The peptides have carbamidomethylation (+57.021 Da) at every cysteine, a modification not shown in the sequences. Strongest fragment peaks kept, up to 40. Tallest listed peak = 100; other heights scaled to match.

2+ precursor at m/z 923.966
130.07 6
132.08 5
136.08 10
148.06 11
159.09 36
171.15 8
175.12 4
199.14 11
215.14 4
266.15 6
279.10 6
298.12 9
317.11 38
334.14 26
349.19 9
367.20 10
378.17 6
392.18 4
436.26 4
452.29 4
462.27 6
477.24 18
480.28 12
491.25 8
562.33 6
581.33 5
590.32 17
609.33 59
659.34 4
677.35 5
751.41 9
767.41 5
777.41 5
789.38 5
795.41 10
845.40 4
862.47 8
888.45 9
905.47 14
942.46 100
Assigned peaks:
148.06: y1 +E
334.14: y2 +W
845.40: y7
942.46: y8 +P
199.14: b2 +VV
477.24: b4 +YD
590.32: b5 +I
677.35: b6 +S
905.47: b8 +GK[Carbamyl]
659.34: b6-18
888.45: b8-17
171.15: a2
562.33: a5
215.14: int(TI)
266.15: int(PPA)
279.10: int(YD)
367.20: int(PPAT)
378.17: int(VYD)
392.18: int(YDI)
480.28: int(PPATI)
491.25: int(VYDI)
609.33: int(PPATIE)
136.08: immonium Y
159.09: immonium W
Peptide call: VVYDISGK[Carbamyl]PPATIEWE, 0.90
Calculated monoisotopic mass: 1845.9149 Da | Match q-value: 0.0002 | Neutral mass: 1845.917 Da | Residues whose order the peaks leave open: Y3-D4, G7-K8, P10-E14

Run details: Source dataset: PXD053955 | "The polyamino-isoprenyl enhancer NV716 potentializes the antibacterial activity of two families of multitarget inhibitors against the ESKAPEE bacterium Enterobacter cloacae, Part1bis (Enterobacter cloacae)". Source organism: Enterobacter cloacae. Sample details: strain: ATCC 23355; material: cell lysate; extract: streptavidin enrichment of click-labelled proteins. The proteins had been digested by trypsin. MS used: Q Exactive Plus. Fragments with a clear isotope pattern were recalculated as singly charged ions.